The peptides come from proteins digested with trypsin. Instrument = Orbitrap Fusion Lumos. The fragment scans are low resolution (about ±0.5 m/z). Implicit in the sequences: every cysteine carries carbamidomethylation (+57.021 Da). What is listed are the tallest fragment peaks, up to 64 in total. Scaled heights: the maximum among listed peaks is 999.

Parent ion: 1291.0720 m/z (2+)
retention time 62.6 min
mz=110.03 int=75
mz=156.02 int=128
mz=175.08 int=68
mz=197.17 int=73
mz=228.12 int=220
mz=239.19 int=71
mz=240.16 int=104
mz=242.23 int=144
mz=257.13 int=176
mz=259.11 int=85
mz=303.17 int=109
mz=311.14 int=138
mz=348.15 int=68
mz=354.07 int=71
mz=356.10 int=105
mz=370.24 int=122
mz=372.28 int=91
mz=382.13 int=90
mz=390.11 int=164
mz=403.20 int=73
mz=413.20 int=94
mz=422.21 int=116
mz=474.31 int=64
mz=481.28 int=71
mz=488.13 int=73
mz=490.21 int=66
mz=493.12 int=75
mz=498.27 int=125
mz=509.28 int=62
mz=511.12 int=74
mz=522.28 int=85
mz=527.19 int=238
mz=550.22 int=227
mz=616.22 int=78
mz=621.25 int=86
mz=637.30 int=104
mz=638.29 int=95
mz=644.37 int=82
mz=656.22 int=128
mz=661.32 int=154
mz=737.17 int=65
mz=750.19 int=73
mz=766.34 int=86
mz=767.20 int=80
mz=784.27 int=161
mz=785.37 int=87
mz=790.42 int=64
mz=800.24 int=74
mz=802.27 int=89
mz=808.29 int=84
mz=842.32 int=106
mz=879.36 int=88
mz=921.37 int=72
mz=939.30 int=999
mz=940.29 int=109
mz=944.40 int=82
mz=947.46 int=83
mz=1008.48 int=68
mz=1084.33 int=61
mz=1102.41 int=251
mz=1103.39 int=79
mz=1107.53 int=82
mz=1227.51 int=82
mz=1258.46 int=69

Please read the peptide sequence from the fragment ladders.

From precursor m/z 1291.0720 and charge 2+, the neutral mass comes to 2580.129 Da.

The y ladder begins at 19.018 (water plus a proton) and is read from the C-terminus:
y1 156.02: +137.00 = H
y2 303.17: +147.15 = F
y3 390.11: +86.94 = S
y4 527.19: +137.08 = H
y5 656.22: +129.03 = E
y? 842.32: +186.10 = a gap (could be W, or A + D, or E + G, or S + V, in either order)
y? 939.30: +96.98 = P
y? 1102.41: +163.11 = Y
y? 1258.46: +156.05 = a gap (could be R, or G + V, in either order)
MH+ exceeds the last y ion by 1322.68, corresponding to an unassigned stretch

The b ions, taken from the N-terminus, build up from a proton (1.007):
b? 242.23: +241.22 = a gap (could be K/Q + L/I, in either order)
b? 370.24: +128.01 = K/Q
b? 498.27: +128.03 = K/Q
b? 661.32: +163.05 = Y
b? 808.29: +146.97 = maybe F, or M(+15.99)
b? 879.36: +71.07 = A
b? 1008.48: +129.12 = E
b? 1107.53: +99.05 = V

From b 1107.53, y 1258.46 and the neutral mass: 216.15 = a gap (could be D + T, or E + S, in either order)

That gives {241.22}(K/Q)(K/Q)Y{146.97}AEV{216.15}{156.05}YP{186.10}EHSFH; these steps do not settle the rest.

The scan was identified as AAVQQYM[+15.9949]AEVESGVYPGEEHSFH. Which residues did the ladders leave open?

- AAV: calculated 241.143, observed 241.22
- M[+15.9949]: calculated 147.035, observed 146.97
- ES: calculated 216.075, observed 216.15
- GV: calculated 156.090, observed 156.05
- GE: calculated 186.064, observed 186.10
Calculated mass 2580.123 Da; observed 2580.129 Da.

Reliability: 0.99
Fragment assignments: immonium H (110.03), y(1) (156.02), b(3) (242.23), y(2) (303.17), b(4) (370.24), y(3) (390.11), b(5)-NH3 (481.28), b(5) (498.27), y(4)-H2O (509.28), y(4) (527.19), b(6)-NH3 (644.37), y(5) (656.22), b(6) (661.32), b(7)-H2O (790.42), b(7) (808.29), y(7) (842.32), b(8) (879.36), y(8)-H2O (921.37), y(8) (939.30), y(8) M+1 (940.29), b(9) (1008.48), y(9)-H2O (1084.33), y(9) (1102.41), y(9) M+1 (1103.39), b(10) (1107.53), y(11) (1258.46)